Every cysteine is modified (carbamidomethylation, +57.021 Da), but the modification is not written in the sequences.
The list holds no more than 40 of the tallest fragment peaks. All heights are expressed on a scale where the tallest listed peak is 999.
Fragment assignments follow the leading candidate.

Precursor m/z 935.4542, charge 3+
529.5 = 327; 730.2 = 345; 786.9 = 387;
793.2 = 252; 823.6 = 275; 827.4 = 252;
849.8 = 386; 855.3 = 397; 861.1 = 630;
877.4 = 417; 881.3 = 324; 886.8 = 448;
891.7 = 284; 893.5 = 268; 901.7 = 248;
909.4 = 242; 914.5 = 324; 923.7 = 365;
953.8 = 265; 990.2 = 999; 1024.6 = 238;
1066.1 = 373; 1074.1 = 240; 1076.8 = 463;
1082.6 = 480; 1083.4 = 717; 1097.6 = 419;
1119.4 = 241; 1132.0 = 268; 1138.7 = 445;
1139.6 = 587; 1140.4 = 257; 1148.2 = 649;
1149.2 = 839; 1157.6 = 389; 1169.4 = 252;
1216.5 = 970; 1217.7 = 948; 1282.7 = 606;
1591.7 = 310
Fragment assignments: 1216.5 [y10 or y21++], 1148.2 [y20++], 1082.6 [y19++], 1138.7 [b20++], 855.3 [y22+++], 529.5 [y4], 827.4 [b7], 1119.4 [y9], 1024.6 [b9-NH3]
Suggested sequence: KLMHMADTIEEGTMPKEMSDIIQR
Confidence: 90%
Molecular formula: C117H198N32O39S4; Theoretical neutral mass: 2803.3377 Da; Matched intensity: 23%; Measured neutral mass: 2803.341 Da

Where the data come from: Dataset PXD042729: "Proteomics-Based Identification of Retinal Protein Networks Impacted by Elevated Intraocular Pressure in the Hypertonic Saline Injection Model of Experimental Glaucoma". Organism of origin: Rattus norvegicus. Conditions of this sample: strain: Brown Norway; material: retina. Digest: trypsin. Spectra from LTQ Orbitrap Velos. Fragment m/z values are accurate only to about 0.5.